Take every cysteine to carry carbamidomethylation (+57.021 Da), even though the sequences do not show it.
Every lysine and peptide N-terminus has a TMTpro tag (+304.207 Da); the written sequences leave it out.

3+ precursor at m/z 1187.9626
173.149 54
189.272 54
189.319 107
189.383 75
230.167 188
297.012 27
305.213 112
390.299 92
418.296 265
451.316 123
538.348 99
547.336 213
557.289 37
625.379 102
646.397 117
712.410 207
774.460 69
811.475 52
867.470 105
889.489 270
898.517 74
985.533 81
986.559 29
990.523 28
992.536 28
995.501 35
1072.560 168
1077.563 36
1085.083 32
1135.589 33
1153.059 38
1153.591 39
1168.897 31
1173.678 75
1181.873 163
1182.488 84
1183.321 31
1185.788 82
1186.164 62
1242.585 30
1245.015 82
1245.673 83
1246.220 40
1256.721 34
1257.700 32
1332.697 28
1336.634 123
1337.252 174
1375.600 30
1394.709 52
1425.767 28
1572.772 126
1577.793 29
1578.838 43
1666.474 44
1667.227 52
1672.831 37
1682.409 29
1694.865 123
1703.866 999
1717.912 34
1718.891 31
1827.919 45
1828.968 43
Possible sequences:
1. IEVQDTSGGTTALRPSASTQALSSSVSSSK isolated at M+1 | 60%
2. IEVQDTSGGTTALRPSASTQ[+0.9840]ALSSSVSSSK | 20%
Either deamidation, or the instrument picked a heavier isotope.
Ion assignments (first sequence):
  451.32 y1
  538.35 y2
  625.38 y3
  712.41 y4
  811.48 y5
  898.52 y6
  985.53 y7
  1072.56 y8
  1827.92 y16
  992.54 y17 2+
  418.30 b1
  547.34 b2
  646.40 b3
  774.46 b4
  889.49 b5
  990.52 b6
  1077.56 b7
  1577.79 b13
  867.47 b14 2+
  390.30 a1
  305.21 cleaved tag

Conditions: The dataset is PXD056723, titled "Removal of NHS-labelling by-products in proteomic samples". Organisms in this study: Homo sapiens and Bos taurus. Sample conditions: strain: Expi293; material: cell line tryptic peptides; treatment: Tris quench. Proteins were digested with trypsin. Mass spectrometer Orbitrap Ascend, fragmentation HCD.